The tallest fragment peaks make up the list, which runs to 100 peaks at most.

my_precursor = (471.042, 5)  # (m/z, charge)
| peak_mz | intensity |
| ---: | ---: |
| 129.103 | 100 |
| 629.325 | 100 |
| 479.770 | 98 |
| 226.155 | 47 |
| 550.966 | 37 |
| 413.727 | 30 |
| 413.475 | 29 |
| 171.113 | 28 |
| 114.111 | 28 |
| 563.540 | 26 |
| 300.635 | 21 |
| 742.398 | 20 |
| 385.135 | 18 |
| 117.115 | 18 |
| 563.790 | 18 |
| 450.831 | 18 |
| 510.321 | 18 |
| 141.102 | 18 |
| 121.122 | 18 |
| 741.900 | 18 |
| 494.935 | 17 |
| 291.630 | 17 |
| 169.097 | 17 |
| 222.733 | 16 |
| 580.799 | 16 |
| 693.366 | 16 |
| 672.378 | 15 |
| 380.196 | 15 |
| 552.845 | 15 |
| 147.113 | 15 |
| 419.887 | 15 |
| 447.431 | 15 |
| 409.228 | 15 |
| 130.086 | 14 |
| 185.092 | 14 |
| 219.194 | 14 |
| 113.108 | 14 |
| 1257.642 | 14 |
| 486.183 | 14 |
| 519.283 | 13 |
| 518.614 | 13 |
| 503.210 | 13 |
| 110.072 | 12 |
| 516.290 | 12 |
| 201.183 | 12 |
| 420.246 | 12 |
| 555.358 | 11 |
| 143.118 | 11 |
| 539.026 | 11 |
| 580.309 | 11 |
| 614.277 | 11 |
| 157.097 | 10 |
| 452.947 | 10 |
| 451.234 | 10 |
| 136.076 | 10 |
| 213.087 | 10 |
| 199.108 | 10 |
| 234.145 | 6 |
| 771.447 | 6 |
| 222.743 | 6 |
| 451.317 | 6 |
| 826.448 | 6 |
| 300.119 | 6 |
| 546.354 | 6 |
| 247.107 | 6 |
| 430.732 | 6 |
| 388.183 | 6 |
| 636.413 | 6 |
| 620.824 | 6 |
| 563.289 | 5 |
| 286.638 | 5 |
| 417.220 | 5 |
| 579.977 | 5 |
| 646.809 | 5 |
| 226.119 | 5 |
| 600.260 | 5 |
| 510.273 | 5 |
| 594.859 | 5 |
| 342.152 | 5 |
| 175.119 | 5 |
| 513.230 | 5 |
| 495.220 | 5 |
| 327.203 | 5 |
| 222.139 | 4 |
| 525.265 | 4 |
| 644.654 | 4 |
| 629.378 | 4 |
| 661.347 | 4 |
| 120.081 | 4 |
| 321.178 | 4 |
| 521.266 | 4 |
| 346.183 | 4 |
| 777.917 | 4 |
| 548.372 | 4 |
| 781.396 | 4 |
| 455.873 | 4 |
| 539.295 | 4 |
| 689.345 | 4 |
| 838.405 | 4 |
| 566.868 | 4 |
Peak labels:
y1-18	129.103
y1-17	130.086
y1	147.113
a2	171.113
b2	199.108
y2	234.145
int. PSD	300.119
y3	321.178
b7-18(2+)	342.152
int. PDGN[Deamidated]	385.135
int. GN[Deamidated]KS	388.183
y12(3+)	419.887
y4	420.246
y22(5+)	450.831
y9(2+)	479.770
b5	486.183
y14(3+)	494.935
int. PDGN[Deamidated]K	513.230
y15(3+)	518.614
int. PKPSD	525.265
y16(3+)	550.966
y17(3+)	579.977
y11(2+)	580.799
int. PDGN[Deamidated]KS	600.260
b6	614.277
y12(2+)	629.325
b19(3+)	644.654
y7	689.345
y14(2+)	741.900
y14(2+) M+1	742.398
y12	1257.642
Rank 1: TPDGN[Deamidated]KSPAPKPSDLRPGDVSSK
Probability: 99%
PTMs: deamidation on N5 | Elemental formula: C99H163N29O37 | Calculated mass: 2350.1765 Da | Explained intensity: 45% | Bond coverage: 15 of 22 | Protein match: Caldesmon (CALD1, Q05682) | Location: 753-775 | Organism: Homo sapiens | Order not shown by the fragments: D3-N5, P10-K11, S13-D14, L15-R16, P17-D19

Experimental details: Source species: Homo sapiens. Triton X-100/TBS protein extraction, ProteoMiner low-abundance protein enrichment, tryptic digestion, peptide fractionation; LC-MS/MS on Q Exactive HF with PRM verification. Sample details: material: kidney tissue; method: LC-MS/MS, Q Exactive HF. Protease: trypsin. Fragmented using HCD.